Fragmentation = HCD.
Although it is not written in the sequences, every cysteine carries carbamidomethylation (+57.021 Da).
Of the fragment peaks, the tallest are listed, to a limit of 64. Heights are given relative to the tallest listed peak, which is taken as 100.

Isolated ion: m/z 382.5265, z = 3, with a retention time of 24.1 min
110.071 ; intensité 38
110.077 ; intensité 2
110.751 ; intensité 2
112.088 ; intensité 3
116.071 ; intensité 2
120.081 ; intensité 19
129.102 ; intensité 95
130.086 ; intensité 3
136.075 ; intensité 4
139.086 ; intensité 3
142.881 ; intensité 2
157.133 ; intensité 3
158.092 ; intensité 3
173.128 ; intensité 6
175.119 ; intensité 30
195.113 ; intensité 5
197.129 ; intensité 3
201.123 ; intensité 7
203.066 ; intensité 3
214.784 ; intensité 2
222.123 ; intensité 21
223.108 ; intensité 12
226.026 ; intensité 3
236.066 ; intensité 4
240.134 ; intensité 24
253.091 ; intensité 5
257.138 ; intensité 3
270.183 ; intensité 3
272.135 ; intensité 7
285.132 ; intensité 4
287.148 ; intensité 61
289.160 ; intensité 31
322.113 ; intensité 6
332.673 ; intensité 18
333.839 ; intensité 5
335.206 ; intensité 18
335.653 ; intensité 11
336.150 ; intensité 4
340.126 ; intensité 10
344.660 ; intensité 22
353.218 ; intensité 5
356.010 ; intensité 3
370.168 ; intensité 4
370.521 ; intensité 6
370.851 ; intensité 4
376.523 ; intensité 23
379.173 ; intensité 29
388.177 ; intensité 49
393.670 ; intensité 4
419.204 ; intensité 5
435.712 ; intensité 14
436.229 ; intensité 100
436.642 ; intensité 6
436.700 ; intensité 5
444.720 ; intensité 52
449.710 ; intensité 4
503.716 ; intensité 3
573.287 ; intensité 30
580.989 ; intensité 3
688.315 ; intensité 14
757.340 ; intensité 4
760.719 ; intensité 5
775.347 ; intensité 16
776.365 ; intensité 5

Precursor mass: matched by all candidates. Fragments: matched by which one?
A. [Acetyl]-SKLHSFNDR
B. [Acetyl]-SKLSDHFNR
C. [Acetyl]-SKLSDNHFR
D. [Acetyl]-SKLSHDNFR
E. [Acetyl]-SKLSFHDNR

It's B: [Acetyl]-SKLSDHFNR.

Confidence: 99%
Explained peaks: 436.229: y3 | 287.148: b5(2+) | 444.720: y7(2+) | 388.177: y6(2+) | 110.071: imm(H) | 289.160: y2 | 573.287: b5 | 175.119: y1 | 379.173: y6-H2O(2+) | 240.134: b2-H2O | 376.523: prec-H2O(3+) | 344.660: y5(2+) | 120.081: imm(F) | 775.347: y6 | 435.712: y7-H2O(2+) | 688.315: y5 | 335.653: y5-H2O(2+) | 340.126: internal-SDH | 272.135: y2-NH3 | 201.123: internal-LS | 322.113: internal-SDH-H2O | 173.128: internal-LS-CO | 353.218: b3-H2O | 419.204: y3-NH3 | 253.091: internal-DH | 285.132: internal-HF | 757.340: y6-H2O | 336.150: y5-NH3(2+) | 203.066: internal-SD | 112.088: imm(R-NH3) | 158.092: y1-NH3 | 257.138: internal-HF-CO